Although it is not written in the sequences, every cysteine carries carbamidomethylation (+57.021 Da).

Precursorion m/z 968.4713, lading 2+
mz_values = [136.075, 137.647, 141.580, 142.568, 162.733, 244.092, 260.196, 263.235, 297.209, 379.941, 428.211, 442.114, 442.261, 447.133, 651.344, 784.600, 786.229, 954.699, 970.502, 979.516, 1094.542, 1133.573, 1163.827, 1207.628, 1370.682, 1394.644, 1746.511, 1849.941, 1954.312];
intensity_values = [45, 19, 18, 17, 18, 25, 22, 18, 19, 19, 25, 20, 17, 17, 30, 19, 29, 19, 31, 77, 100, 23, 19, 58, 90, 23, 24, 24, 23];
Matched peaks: 651.344 -> y5, 979.516 -> y8 +SLQ, 1094.542 -> y9 +D, 1207.628 -> y10 +I, 1370.682 -> y11 +Y, 136.075 -> Y immonium
First choice: YTTAEYIDSLQSFEIR
Est. probability: 90%
Runners-up: none
Monoisotopic mass: 1934.9262 Da
Error: +1.0 ppm
Explained intensity: 45%
Cleavages seen: 5 of 15
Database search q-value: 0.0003
From protein: Sulfotransferase (LOC115575714, A0A671Z0T4)
Residues: 20-35
Protein's organism: Sparus aurata

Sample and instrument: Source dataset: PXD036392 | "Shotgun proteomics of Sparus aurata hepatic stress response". Organism: Sparus aurata. Sample conditions: material: liver; trial: hypoxia; time: 48 h. Enzyme used for proteolysis: trypsin. For these measurements the instrument was Q Exactive.